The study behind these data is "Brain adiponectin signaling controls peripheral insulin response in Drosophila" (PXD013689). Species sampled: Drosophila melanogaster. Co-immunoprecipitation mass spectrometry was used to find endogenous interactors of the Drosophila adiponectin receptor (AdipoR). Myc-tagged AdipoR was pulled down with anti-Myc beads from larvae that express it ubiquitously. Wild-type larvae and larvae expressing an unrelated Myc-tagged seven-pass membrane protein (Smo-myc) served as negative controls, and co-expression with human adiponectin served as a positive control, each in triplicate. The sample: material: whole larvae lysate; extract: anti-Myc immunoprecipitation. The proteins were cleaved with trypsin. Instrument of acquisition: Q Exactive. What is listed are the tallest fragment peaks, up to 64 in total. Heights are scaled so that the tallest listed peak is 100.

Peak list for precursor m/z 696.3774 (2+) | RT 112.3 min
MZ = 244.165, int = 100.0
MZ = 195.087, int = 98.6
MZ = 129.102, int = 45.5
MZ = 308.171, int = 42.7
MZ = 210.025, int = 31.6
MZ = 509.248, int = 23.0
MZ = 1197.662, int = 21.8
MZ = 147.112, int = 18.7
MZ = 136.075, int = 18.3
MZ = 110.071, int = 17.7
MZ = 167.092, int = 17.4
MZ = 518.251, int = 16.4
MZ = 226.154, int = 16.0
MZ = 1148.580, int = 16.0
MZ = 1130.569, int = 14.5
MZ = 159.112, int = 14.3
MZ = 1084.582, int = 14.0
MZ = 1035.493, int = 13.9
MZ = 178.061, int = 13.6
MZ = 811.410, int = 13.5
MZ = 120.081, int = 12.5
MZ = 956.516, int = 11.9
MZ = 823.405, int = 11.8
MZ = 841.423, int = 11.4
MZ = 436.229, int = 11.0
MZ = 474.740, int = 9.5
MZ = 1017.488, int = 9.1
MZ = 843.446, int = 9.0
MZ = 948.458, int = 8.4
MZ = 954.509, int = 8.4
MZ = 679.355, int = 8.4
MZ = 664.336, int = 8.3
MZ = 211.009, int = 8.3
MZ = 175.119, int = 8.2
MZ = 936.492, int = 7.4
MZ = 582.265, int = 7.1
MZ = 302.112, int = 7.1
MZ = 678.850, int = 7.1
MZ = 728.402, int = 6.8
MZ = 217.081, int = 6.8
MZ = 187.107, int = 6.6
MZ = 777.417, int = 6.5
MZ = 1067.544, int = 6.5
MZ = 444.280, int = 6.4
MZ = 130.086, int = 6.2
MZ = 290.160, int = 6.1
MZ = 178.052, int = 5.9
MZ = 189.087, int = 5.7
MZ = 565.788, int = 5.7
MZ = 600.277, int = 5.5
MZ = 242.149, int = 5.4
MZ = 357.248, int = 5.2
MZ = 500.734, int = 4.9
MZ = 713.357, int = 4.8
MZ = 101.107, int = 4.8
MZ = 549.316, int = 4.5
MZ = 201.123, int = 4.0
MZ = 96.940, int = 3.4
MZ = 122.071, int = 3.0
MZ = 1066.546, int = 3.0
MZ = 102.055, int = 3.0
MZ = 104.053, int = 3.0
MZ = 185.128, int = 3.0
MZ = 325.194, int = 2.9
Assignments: 147.112 = y1 +K | 244.165 = y2 +P | 357.248 = y3 +I | 444.280 = y4 +S | 728.402 = y6 +FH | 843.446 = y7 +D | 956.516 = y8 +L | 1084.582 = y9 +Q | 1197.662 = y10 +L | 195.087 = b2 +GH | 308.171 = b3 +L | 436.229 = b4 +Q | 549.316 = b5 +L | 664.336 = b6 +D | 811.410 = b7 +F | 948.458 = b8 +H | 474.740 = b8++ | 1035.493 = b9 +S | 518.251 = b9++ | 1148.580 = b10 +I | 129.102 = y1-H2O | 130.086 = y1-NH3 | 226.154 = y2-H2O | 1067.544 = y9-NH3 | 290.160 = b3-H2O | 1017.488 = b9-H2O | 509.248 = b9-H2O++ | 1130.569 = b10-H2O | 565.788 = b10-H2O++ | 167.092 = a2 | 201.123 = int(SI) | 242.149 = int(LQ) | 101.107 = K immonium | 110.071 = H immonium | 120.081 = F immonium
Call: GHLQLDFHSIPK (confidence 0.99)
Molecular formula: C64H98N18O17
Theoretical neutral mass: 1390.7357 Da
Share of listed intensity explained: 73%
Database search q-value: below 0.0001
Precursor neutral mass: 1390.740 Da
Stretches of unproven order: G1-H2